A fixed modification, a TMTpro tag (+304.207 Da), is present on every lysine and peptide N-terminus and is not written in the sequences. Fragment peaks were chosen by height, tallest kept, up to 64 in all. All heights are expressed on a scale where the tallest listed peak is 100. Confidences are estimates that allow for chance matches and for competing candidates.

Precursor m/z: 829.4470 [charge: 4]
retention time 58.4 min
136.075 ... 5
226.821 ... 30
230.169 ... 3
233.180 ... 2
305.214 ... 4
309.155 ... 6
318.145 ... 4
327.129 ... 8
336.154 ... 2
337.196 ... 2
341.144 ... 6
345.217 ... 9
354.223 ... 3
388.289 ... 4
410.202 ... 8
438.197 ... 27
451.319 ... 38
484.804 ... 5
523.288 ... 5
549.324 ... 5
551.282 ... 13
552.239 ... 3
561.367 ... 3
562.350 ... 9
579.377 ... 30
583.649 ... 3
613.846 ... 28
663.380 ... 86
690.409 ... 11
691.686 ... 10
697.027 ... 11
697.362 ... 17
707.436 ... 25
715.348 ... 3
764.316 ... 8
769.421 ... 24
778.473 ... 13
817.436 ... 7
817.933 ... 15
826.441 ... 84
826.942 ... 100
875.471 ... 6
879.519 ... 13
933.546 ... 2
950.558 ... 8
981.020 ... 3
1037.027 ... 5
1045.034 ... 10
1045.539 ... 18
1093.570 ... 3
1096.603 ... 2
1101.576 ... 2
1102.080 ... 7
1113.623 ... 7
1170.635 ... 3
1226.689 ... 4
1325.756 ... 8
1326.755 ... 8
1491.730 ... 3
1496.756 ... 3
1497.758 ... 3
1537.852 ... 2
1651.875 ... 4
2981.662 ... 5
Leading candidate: SGSKEEVPDNPPNEIYATAQQK, 99%
Formula: C126[13C]21H235N31[15N]6O48
Monoisotopic mass: 3313.7612 Da
Backbone bonds with an ion: 14 of 21
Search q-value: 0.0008
Precursor neutral mass: 3313.759 Da
Order not fixed by the main ion series: S1-K4, P8-D9, P11-E14
Assignments: 136.075 [immonium Y], 305.214 [intact tag], 309.155 [internal-NPP], 318.145 [internal-YAT-H2O], 327.129 [internal-PDN], 336.154 [internal-YAT], 341.144 [internal-PNE], 354.223 [y3++], 438.197 [internal-PPNE], 451.319 [y1], 484.804 [b4++], 549.324 [b5++], 551.282 [internal-PPNEI], 561.367 [y2-H2O], 562.350 [y2-NH3], 579.377 [y2], 613.846 [b6++], 663.380 [b7++], 690.409 [y3-NH3], 707.436 [y3], 769.421 [b9++], 778.473 [y4], 817.436 [b10-H2O++], 817.933 [b10-NH3++], 826.441 [b10++], 826.942 [b10++ M+1], 879.519 [y5], 950.558 [y6], 1045.034 [b14++], 1045.539 [b14++ M+1], 1096.603 [y7-NH3], 1101.576 [b15++], 1113.623 [y7], 1226.689 [b6], 1325.756 [b7], 1326.755 [b7 M+1], 1651.875 [b10]

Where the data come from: Digest: trypsin. Acquisition instrument: Orbitrap Fusion Lumos.